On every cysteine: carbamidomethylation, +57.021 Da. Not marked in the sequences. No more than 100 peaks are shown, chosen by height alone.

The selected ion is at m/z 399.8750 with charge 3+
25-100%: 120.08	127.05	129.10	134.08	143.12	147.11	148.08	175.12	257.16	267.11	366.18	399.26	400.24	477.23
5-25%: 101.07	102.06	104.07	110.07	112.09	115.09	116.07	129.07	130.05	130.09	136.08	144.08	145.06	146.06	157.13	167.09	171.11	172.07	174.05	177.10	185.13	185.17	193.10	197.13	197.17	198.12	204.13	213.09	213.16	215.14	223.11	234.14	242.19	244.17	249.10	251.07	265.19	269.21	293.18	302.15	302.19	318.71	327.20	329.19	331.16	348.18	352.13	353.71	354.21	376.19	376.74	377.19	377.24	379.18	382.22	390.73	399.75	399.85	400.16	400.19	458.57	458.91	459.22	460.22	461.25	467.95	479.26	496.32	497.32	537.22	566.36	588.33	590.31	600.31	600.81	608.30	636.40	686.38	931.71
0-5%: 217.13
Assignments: 147.11 y(1), 234.14 y(2), 348.18 y(3), 477.23 y(4), 590.31 y(5), 267.11 b(2), 366.18 b(3), 479.26 b(4), 608.30 b(5), 129.10 y(1)-H2O, 130.09 y(1)-NH3, 331.16 y(3)-NH3, 459.22 y(4)-H2O, 249.10 b(2)-H2O, 461.25 b(4)-H2O, 102.06 a(1), 110.07 H immonium
Sequence: EHVLELENSK (99%)
Error: -0.5 ppm
Bond coverage: 8 of 9
Protein match: A-kinase anchor protein 1, mitochondrial (AKAP1, Q92667)
Organism: Homo sapiens
Precursor neutral mass: 1196.603 Da
Residues the ladder does not order: E1-H2

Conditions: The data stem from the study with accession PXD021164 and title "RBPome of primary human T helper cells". The sample is from Homo sapiens. Sample conditions: material: CD4+ T helper cells (TH0 culture); treatment: UV crosslinking; extract: oligo-dT RNA interactome capture eluate, RNase treated. Proteolysis was carried out with trypsin. Acquisition: HCD on Q Exactive HF.